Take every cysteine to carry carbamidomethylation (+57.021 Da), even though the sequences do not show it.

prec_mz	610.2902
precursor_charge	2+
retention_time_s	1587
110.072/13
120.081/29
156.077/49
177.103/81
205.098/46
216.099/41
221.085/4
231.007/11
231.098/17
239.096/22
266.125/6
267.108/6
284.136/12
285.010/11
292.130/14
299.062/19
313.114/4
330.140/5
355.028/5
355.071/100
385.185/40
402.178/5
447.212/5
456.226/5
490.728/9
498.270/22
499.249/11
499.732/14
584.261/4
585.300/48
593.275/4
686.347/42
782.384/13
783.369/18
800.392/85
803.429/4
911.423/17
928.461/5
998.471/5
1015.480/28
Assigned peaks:
110.07,imm H
120.08,imm F
156.08,y1
177.10,a2
205.10,b2
216.10,SQ internal
266.13,y2-18
267.11,y2-17
284.14,y2
292.13,b3
330.14,SQN internal
385.19,y3
402.18,b4-18
498.27,y4
499.73,y9-17^2+
585.30,y5
686.35,y6
782.38,y7-18
783.37,y7-17
800.39,y7
911.42,y8-17
1015.48,y9
Possible identities:
1. GFSQNTSLTQH, probability 99%
Intensity explained: 72%
Protein: Zinc finger protein 662 (ZNF662, Q6ZS27)
Residues: 284-294
Precursor neutral mass: 1218.566 Da

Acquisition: The sample originates from Homo sapiens. These are HCD spectra.